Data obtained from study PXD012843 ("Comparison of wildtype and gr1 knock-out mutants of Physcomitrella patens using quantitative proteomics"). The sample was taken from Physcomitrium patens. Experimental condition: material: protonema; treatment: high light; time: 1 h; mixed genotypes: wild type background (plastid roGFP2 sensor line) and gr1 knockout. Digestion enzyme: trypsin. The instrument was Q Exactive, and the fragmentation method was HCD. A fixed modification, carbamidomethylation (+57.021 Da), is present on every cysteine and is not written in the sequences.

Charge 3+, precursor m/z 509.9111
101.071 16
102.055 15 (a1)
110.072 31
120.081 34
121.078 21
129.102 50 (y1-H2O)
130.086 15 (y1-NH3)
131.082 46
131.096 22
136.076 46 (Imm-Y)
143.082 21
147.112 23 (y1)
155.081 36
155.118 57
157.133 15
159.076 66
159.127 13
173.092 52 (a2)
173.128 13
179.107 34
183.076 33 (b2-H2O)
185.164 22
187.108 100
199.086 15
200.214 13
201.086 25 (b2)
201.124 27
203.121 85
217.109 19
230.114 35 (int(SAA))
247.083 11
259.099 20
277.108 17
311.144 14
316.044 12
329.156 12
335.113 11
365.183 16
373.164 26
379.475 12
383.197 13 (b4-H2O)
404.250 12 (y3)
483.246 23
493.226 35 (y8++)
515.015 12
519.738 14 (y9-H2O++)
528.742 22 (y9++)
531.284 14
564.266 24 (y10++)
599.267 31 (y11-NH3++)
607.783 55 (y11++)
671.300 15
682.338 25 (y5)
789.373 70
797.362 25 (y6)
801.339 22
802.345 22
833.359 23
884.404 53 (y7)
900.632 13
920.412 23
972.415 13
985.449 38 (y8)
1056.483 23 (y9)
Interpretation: EAISAATSDYDKEK (prob. 0.99)
Mods: none | Calculated mass: 1526.7100 Da | Explained intensity: 37% | Bond coverage: 10 of 13 | Protein match: Uncharacterized protein (LOC112277874, A9T1C2) | Position in protein: 381-394 | Protein's organism: Physcomitrium patens | Precursor neutral mass: 1526.711 Da | Order not fixed by the main ion series: E1-A2, Y10-D11, K12-E13